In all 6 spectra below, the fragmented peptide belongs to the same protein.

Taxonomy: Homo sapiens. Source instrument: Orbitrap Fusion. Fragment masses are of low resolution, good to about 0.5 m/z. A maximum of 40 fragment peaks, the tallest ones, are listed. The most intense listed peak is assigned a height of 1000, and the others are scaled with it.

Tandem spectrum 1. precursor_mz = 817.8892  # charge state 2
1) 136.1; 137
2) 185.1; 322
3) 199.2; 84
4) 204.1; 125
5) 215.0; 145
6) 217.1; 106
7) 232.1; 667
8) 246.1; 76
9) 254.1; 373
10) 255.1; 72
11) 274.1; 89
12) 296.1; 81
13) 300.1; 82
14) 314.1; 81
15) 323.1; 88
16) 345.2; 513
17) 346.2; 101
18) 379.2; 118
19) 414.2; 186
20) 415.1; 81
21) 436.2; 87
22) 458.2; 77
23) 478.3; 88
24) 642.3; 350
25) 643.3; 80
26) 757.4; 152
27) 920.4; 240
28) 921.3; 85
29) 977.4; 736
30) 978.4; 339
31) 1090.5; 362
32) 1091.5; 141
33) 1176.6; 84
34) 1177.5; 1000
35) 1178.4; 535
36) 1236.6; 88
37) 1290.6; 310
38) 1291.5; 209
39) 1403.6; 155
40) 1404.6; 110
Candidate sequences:
- AC(+57.02)LISLGYDVENDR(+10.01) - 99%
Interpreted peaks:
m/z 185.1: y1
m/z 300.1: y2
m/z 414.2: y3
m/z 642.3: y5
m/z 757.4: y6
m/z 920.4: y7
m/z 977.4: y8
m/z 1090.5: y9
m/z 1177.5: y10
m/z 1290.6: y11
m/z 1403.6: y12
m/z 232.1: b2
m/z 345.2: b3
m/z 458.2: b4
m/z 215.0: b2-NH3
m/z 204.1: a2
m/z 136.1: imm Y
m/z 643.3: y5 13C
m/z 921.3: y7 13C
m/z 978.4: y8 13C
m/z 1091.5: y9 13C
m/z 1178.4: y10 13C
m/z 1291.5: y11 13C
m/z 1404.6: y12 13C

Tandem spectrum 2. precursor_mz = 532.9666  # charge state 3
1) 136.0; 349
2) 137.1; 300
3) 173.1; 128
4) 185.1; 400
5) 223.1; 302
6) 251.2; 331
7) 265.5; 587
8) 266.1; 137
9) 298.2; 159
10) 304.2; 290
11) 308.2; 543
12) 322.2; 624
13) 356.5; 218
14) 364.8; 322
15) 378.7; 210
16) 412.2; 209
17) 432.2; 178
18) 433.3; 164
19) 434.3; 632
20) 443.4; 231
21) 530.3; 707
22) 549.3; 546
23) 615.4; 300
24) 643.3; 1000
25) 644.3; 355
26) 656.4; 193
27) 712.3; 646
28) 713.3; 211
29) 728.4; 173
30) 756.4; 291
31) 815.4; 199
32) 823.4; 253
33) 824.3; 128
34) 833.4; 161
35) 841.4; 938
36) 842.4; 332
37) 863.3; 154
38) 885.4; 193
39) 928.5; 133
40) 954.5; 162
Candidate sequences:
- HR(+10.01)PELIEYDK(+8.01)LR(+10.01) - 99%
Interpreted peaks:
m/z 185.1: y1
m/z 298.2: y2
m/z 434.3: y3
m/z 549.3: y4
m/z 712.3: y5
m/z 841.4: y6
m/z 954.5: y7
m/z 432.2: y10³⁺
m/z 304.2: b2
m/z 530.3: b4
m/z 643.3: b5
m/z 322.2: b5²⁺
m/z 756.4: b6
m/z 378.7: b6²⁺
m/z 885.4: b7
m/z 443.4: b7²⁺
m/z 823.4: y6-H2O
m/z 412.2: y6-H2O²⁺
m/z 356.5: y8³⁺ or y5²⁺
m/z 136.0: imm Y
m/z 644.3: b5 13C
m/z 713.3: y5 13C
m/z 824.3: y6-H2O 13C
m/z 842.4: y6 13C

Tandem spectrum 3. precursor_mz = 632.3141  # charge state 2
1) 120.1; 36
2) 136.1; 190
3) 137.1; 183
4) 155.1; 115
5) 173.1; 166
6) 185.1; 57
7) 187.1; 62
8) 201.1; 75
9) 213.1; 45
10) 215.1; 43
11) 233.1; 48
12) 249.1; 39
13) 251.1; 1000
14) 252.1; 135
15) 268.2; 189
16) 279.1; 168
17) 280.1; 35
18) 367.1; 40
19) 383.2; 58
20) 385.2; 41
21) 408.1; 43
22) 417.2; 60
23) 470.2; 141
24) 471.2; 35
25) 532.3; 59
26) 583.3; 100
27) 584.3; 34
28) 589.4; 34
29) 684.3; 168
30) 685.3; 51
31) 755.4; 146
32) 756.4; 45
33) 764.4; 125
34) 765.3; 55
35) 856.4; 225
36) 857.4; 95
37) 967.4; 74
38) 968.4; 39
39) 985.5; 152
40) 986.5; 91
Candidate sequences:
- DYETATLSDIK(+8.01) - 99%
Interpreted peaks:
m/z 155.1: y1
m/z 268.2: y2
m/z 383.2: y3
m/z 470.2: y4
m/z 583.3: y5
m/z 684.3: y6
m/z 755.4: y7
m/z 856.4: y8
m/z 985.5: y9
m/z 279.1: b2
m/z 408.1: b3
m/z 967.4: y9-H2O
m/z 251.1: a2
m/z 136.1: imm Y
m/z 471.2: y4 13C
m/z 584.3: y5 13C
m/z 685.3: y6 13C
m/z 756.4: y7 13C
m/z 857.4: y8 13C
m/z 986.5: y9 13C

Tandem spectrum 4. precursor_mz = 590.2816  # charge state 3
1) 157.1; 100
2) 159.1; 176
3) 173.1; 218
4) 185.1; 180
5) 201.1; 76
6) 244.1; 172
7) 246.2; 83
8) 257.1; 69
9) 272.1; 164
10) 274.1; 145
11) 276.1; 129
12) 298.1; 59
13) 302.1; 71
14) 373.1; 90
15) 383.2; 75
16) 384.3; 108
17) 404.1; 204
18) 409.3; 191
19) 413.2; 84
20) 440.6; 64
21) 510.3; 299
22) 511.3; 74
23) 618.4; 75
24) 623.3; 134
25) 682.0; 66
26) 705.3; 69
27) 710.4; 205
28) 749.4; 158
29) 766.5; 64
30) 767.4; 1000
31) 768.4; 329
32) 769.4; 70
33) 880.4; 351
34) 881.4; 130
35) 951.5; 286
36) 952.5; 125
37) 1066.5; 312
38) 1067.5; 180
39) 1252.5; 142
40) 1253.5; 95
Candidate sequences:
- IC(+57.02)DQWDALGSLTHSR(+10.01) - 99%
Interpreted peaks:
m/z 185.1: y1
m/z 272.1: y2
m/z 409.3: y3
m/z 510.3: y4
m/z 623.3: y5
m/z 710.4: y6
m/z 767.4: y7
m/z 384.3: y7²⁺
m/z 880.4: y8
m/z 440.6: y8²⁺
m/z 951.5: y9
m/z 1066.5: y10
m/z 1252.5: y11
m/z 274.1: b2
m/z 682.0: y12-H2O²⁺
m/z 246.2: a2
m/z 749.4: b13²⁺ or y7-H2O
m/z 159.1: imm W
m/z 511.3: y4 13C
m/z 768.4: y7 13C
m/z 881.4: y8 13C
m/z 952.5: y9 13C
m/z 1067.5: y10 13C
m/z 1253.5: y11 13C

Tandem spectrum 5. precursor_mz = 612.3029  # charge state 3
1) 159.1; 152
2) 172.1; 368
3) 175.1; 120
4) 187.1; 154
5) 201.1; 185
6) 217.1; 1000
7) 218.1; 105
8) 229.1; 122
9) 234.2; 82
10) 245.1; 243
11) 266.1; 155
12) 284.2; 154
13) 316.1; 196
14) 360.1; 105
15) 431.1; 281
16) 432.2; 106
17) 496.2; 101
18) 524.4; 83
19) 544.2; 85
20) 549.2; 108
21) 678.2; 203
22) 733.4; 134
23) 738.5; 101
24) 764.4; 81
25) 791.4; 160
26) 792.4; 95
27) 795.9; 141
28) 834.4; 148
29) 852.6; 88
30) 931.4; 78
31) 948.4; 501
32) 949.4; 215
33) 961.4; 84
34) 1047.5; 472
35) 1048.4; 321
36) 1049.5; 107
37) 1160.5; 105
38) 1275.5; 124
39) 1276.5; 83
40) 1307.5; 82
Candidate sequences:
- MLDAEDIVNTAR(+10.01)PDEK(+8.01) - 99%
Interpreted peaks:
m/z 284.2: y2
m/z 496.2: y4
m/z 733.4: y6
m/z 834.4: y7
m/z 948.4: y8
m/z 1047.5: y9
m/z 524.4: y9²⁺
m/z 1160.5: y10
m/z 1275.5: y11
m/z 738.5: y13²⁺
m/z 795.9: y14²⁺
m/z 852.6: y15²⁺
m/z 245.1: b2
m/z 360.1: b3
m/z 431.1: b4
m/z 266.1: y2-H2O
m/z 931.4: y8-NH3
m/z 217.1: a2
m/z 432.2: b4 13C
m/z 949.4: y8 13C
m/z 1048.4: y9 13C
m/z 1276.5: y11 13C

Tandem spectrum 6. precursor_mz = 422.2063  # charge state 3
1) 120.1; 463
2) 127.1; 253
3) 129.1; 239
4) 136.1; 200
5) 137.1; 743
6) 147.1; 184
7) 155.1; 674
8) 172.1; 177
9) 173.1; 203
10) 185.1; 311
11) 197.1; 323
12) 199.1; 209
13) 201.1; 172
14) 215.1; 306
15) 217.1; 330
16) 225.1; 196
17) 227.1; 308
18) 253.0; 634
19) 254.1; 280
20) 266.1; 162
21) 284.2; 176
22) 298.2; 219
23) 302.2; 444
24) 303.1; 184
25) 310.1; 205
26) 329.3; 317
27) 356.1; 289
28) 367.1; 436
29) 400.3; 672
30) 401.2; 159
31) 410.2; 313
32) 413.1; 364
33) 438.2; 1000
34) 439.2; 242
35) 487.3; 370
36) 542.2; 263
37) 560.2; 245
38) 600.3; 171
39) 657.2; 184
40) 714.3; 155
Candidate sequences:
- DHGGALGPEEFK(+8.01) - 99%
Interpreted peaks:
m/z 155.1: y1
m/z 302.2: y2
m/z 560.2: y4
m/z 657.2: y5
m/z 329.3: y5²⁺
m/z 714.3: y6
m/z 253.0: b2
m/z 127.1: b2²⁺
m/z 310.1: b3
m/z 367.1: b4
m/z 438.2: b5
m/z 137.1: y1-H2O
m/z 284.2: y2-H2O
m/z 542.2: y4-H2O
m/z 225.1: a2
m/z 120.1: imm F
m/z 439.2: b5 13C

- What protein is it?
  Alpha-actinin-4 (ACTN4, O43707).

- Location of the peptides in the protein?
  HRPELIEYDKLR (205-216), MLDAEDIVNTARPDEK (240-255), DYETATLSDIK (440-450), ICDQWDALGSLTHSR (498-512), DHGGALGPEEFK (780-791), ACLISLGYDVENDR (792-805).

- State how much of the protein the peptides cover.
  Residues covered: 80; residues in the protein: 911; coverage: 9%.